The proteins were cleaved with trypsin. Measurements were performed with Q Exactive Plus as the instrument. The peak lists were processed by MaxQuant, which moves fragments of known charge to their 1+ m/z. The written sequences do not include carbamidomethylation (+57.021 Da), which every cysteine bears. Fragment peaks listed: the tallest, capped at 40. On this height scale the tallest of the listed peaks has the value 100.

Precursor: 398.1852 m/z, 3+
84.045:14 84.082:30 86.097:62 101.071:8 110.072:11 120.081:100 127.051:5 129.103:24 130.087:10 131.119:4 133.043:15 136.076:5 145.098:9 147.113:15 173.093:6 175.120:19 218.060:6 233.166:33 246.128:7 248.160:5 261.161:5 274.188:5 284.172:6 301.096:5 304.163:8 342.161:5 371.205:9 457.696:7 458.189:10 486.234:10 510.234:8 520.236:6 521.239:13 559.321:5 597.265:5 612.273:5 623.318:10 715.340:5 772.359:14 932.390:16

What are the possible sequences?
FICGTQDSHK
Estimated confidence: very high, 99%
Other contenders: nothing close

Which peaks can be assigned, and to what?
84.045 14 Q-NH3 immonium
84.082 30 K-NH3 immonium
86.097 62 L/I immonium
101.071 8 Q immonium
110.072 11 H immonium
120.081 100 F immonium
127.051 5 unknown
129.103 24 y1-H2O
130.087 10 y1-NH3
131.119 4 unknown
133.043 15 C(cam) immonium
136.076 5 unknown
145.098 9 unknown
147.113 15 y1
173.093 6 unknown
175.120 19 unknown
218.060 6 int(CG)
233.166 33 a2
246.128 7 unknown
248.160 5 unknown
261.161 5 b2
274.188 5 unknown
284.172 6 y2
301.096 5 unknown
304.163 8 unknown
342.161 5 unknown
371.205 9 y3
457.696 7 y8-H2O++
458.189 10 y8-NH3++
486.234 10 y4
510.234 8 unknown
520.236 6 unknown
521.239 13 unknown
559.321 5 unknown
597.265 5 y5-NH3
612.273 5 unknown
623.318 10 unknown
715.340 5 y6
772.359 14 y7
932.390 16 y8

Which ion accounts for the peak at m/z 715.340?
It is y6 at m/z 715.340: the last 6 residues (TQDSHK), charge 1+.

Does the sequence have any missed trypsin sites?
Zero missed sites.

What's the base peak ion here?
Identity of m/z 120.081: F immonium - the immonium ion of phenylalanine.